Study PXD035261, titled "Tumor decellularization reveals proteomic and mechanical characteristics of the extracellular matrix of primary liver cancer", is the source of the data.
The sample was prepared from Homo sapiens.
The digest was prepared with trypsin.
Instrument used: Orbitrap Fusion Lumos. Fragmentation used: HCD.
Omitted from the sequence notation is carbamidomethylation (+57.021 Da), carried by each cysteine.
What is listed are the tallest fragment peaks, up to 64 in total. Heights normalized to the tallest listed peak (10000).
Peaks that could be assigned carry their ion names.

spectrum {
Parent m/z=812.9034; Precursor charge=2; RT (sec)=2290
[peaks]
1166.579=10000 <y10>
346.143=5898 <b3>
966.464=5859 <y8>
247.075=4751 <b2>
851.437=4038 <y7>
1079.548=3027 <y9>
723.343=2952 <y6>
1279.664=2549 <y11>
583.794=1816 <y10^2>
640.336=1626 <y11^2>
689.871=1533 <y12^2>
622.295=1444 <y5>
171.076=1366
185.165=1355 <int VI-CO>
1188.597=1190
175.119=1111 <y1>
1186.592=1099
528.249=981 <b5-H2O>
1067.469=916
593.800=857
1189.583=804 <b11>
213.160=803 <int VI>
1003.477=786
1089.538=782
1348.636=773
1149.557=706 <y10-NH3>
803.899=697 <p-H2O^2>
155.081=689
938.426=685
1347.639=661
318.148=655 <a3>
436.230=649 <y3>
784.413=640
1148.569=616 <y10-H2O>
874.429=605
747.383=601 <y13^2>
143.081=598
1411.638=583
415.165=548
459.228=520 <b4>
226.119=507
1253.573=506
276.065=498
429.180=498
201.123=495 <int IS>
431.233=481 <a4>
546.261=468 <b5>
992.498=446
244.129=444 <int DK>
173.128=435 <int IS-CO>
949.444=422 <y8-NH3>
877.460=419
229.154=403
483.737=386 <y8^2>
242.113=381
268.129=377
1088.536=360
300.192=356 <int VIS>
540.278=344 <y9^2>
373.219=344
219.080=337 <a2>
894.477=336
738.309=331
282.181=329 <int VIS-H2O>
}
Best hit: MDVISIDKTGENFR 99%
Modifications: none; Calculated mass: 1623.7927 Da; Error: -0.3 ppm; Bonds covered: 11 of 13; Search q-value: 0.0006; Taxon: Homo sapiens; Measured neutral mass: 1623.792 Da; Termini: one end was not made by the enzyme; Order not shown by the fragments: G10-E11, N12-F13